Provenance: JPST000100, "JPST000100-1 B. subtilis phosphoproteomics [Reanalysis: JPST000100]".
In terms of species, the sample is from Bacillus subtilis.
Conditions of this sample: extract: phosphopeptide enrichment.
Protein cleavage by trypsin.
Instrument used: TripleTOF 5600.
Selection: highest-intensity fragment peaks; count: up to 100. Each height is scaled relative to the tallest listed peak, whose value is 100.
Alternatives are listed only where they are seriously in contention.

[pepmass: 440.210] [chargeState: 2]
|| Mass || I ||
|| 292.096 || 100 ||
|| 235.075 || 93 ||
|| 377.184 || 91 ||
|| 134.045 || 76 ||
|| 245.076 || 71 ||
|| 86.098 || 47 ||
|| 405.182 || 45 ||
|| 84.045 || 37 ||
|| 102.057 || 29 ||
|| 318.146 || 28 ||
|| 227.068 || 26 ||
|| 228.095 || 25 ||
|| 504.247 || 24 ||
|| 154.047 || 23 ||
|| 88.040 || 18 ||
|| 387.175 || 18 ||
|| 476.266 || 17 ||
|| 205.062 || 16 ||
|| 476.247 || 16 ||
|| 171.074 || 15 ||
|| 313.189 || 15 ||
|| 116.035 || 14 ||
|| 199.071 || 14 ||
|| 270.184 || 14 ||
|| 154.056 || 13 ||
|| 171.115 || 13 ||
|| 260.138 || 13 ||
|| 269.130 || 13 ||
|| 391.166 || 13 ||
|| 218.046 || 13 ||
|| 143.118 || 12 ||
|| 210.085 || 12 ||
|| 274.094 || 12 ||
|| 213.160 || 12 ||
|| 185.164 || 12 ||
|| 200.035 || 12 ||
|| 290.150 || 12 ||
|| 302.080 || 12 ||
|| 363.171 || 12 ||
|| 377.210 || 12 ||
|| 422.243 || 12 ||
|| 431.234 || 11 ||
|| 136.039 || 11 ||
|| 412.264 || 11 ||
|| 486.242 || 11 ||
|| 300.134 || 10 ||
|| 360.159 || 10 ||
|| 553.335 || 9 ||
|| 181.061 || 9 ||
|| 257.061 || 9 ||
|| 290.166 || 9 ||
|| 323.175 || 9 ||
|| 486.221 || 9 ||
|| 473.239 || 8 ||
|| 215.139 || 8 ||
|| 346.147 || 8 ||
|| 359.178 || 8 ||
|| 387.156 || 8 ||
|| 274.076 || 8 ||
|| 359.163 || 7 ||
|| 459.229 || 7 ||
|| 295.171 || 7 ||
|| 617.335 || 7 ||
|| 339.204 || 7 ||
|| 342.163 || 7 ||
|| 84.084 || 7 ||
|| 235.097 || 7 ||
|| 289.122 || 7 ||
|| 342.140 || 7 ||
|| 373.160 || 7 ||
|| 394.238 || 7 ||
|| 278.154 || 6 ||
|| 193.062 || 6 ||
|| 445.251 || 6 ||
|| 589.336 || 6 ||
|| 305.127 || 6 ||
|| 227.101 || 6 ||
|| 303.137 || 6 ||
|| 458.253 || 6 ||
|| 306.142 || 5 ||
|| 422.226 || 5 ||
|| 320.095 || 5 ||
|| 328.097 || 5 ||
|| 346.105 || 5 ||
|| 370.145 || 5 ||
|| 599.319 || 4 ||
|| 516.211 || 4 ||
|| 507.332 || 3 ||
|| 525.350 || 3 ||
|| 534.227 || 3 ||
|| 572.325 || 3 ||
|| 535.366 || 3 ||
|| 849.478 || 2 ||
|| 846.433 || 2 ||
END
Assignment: SM[Oxidation]GIVIED (confidence 99%)
Modifications: oxidation on M2
Elemental formula: C36H62N8O15S
Share of listed intensity explained: 51%
Cleavages seen: 6 of 7
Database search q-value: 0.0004
Observed mass: 878.405 Da
Order not shown by the fragments: S1-M2
Peak identities: 292.096 b(3); 235.075 b(2); 377.184 a(4); 134.045 y(1); 245.076 y(2)-H2O; 86.098 L/I immonium; 405.182 b(4); 84.045 E-H2O immonium; 102.057 E immonium; 318.146 M[Oxidation]GI internal; 504.247 b(5); 88.040 D immonium; 116.035 y(1)-H2O; 270.184 GIV internal; 486.242 b(5)-H2O; 553.335 b(6)-CH4SO; 617.335 b(6); 589.336 a(6); 599.319 b(6)-H2O